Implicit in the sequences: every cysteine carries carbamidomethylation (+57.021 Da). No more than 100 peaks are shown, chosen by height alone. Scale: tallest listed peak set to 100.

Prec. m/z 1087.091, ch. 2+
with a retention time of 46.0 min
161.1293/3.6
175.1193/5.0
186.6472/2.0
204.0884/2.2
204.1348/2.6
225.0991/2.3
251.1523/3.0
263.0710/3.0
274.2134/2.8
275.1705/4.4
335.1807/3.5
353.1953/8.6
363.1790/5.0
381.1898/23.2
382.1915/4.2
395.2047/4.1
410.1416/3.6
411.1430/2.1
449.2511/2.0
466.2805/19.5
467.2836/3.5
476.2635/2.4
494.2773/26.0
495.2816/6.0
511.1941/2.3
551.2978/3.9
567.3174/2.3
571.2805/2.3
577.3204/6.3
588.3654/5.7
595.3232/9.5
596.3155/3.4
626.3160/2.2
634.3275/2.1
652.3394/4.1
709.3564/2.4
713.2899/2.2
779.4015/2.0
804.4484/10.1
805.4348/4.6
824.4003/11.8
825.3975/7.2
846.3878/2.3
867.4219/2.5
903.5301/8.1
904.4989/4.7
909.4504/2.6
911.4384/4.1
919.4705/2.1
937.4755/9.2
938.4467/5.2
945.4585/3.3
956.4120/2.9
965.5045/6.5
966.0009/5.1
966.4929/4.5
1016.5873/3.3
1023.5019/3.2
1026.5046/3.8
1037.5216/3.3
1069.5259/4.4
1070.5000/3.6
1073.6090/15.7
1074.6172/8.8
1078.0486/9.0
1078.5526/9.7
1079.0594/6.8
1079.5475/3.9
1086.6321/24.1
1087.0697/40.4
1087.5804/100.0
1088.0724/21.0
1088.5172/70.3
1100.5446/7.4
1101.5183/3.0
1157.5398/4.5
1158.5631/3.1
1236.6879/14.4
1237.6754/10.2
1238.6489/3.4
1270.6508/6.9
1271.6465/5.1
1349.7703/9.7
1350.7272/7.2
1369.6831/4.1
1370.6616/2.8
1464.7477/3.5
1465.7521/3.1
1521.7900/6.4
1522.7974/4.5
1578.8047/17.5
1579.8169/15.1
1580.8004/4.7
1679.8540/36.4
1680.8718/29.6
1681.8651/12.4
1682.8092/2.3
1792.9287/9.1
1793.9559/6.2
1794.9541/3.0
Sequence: no reliable match
Precursor neutral mass: 2172.167 Da

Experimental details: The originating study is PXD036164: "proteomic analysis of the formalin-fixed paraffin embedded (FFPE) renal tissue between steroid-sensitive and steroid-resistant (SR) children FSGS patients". The sample was obtained from Homo sapiens. Recorded for this sample: material: kidney biopsy, formalin-fixed paraffin-embedded; clinical group: focal segmental glomerulosclerosis (children). Digest: trypsin. Instrument used: Q Exactive HF. Fragmentation used: HCD.